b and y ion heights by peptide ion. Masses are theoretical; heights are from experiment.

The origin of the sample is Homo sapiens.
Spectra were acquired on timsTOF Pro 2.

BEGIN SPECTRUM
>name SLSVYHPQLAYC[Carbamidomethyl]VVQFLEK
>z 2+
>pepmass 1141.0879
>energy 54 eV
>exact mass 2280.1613
#1 [387.224, 95%] b4+
#2 [536.308, 71%] y4+
#3 [550.287, 54%] b5+
#4 [664.366, 100%] y5+
#5 [687.346, 30%] b6+
#6 [763.435, 67%] y6+
#7 [912.457, 70%] b8+
#8 [1022.534, 43%] y8+
#9 [1025.542, 59%] b9+
#10 [1096.579, 21%] b10+
#11 [1256.634, 94%] y10+
#12 [1259.642, 49%] b11+
#13 [1419.673, 57%] b12+
#14 [1518.741, 37%] b13+
#15 [1594.830, 72%] y13+
END SPECTRUM

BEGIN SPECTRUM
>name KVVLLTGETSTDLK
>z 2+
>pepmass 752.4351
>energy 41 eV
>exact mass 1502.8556
#1 [327.239, 53%] b3+
#2 [440.323, 43%] b4+
#3 [553.407, 44%] b5+
#4 [563.304, 76%] y5+
#5 [654.455, 54%] b6+
#6 [664.351, 39%] y6+
#7 [793.394, 53%] y7+
#8 [840.519, 37%] b8+
#9 [850.415, 44%] y8+
#10 [951.463, 100%] y9+
#11 [1064.547, 43%] y10+
#12 [1177.631, 12%] y11+
#13 [1244.673, 94%] b12+
#14 [1276.699, 48%] y12+
END SPECTRUM

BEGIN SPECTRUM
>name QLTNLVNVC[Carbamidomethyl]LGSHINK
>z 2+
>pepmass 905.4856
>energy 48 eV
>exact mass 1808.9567
#1 [242.150, 93%] b2+
#2 [343.198, 29%] b3+
#3 [457.241, 39%] b4+
#4 [511.299, 58%] y4+
#5 [570.325, 83%] b5+
#6 [655.352, 100%] y6+
#7 [669.393, 38%] b6+
#8 [768.436, 65%] y7+
#9 [882.504, 48%] b8+
#10 [928.467, 64%] y8+
#11 [1027.535, 35%] y9+
#12 [1141.578, 55%] y10+
#13 [1240.647, 49%] y11+
#14 [1467.774, 32%] y13+
END SPECTRUM

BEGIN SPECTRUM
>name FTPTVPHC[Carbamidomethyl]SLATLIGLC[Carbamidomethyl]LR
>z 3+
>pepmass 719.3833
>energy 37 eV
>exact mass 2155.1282
#1 [561.318, 41%] y4+
#2 [606.298, 71%] b11++
#3 [618.339, 99%] y5+
#4 [731.423, 65%] y6+
#5 [757.403, 77%] y13++
#6 [805.929, 96%] y14++
#7 [844.507, 43%] y7+
#8 [855.463, 50%] y15++
#9 [905.987, 17%] y16++
#10 [945.555, 35%] y8+
#11 [954.513, 100%] y17++
#12 [1016.592, 31%] y9+
#13 [1216.708, 43%] y11+
#14 [1376.739, 49%] y12+
END SPECTRUM

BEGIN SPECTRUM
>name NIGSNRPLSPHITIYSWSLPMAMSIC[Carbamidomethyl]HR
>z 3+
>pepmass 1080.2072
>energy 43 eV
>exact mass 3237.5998
#1 [587.310, 96%] b11++
#2 [694.376, 88%] b13++
#3 [852.469, 100%] b8+
#4 [874.402, 40%] y7+
#5 [875.965, 34%] b16++
#6 [939.501, 63%] b9+
#7 [1005.443, 45%] y8+
#8 [1012.521, 98%] b18++
#9 [1069.063, 53%] b19++
#10 [1102.495, 18%] y9+
#11 [1150.561, 51%] y19++
END SPECTRUM

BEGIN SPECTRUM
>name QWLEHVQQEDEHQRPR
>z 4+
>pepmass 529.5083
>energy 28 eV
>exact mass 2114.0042
#1 [461.233, 52%] b7++
#2 [469.234, 31%] y7++
#3 [525.262, 34%] b8++
#4 [533.755, 37%] y8++
#5 [589.783, 28%] b9++
#6 [597.784, 50%] y9++
#7 [661.813, 48%] y10++
#8 [694.331, 23%] b5+
#9 [711.348, 100%] y11++
#10 [711.818, 29%] b11++
#11 [779.877, 43%] y12++
#12 [921.458, 33%] b7+
#13 [1066.502, 22%] y8+
END SPECTRUM

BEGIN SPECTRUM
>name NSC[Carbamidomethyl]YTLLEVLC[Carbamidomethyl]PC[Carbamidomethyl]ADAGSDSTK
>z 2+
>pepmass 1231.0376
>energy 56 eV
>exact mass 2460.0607
#1 [362.113, 67%] b3+
#2 [537.251, 36%] y5+
#3 [594.273, 23%] y6+
#4 [626.224, 32%] b5+
#5 [665.310, 100%] y7+
#6 [739.308, 50%] b6+
#7 [780.337, 39%] y8+
#8 [851.374, 29%] y9+
#9 [852.392, 40%] b7+
#10 [981.435, 30%] b8+
#11 [1080.503, 19%] b9+
#12 [1108.458, 22%] y11+
#13 [1193.587, 43%] b10+
#14 [1268.488, 33%] y12+
#15 [1381.572, 22%] y13+
#16 [1610.701, 40%] b13+
END SPECTRUM

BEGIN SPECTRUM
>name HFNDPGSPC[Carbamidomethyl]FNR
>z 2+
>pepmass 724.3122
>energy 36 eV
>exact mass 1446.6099
#1 [399.178, 36%] b3+
#2 [514.204, 46%] b4+
#3 [596.261, 23%] y4+
#4 [611.257, 21%] b5+
#5 [693.314, 26%] y5+
#6 [755.311, 19%] b7+
#7 [780.346, 42%] y6+
#8 [837.367, 28%] y7+
#9 [934.420, 100%] y8+
#10 [1049.447, 16%] y9+
#11 [1163.490, 16%] y10+
#12 [1273.505, 30%] b11+
#13 [1310.558, 25%] y11+
END SPECTRUM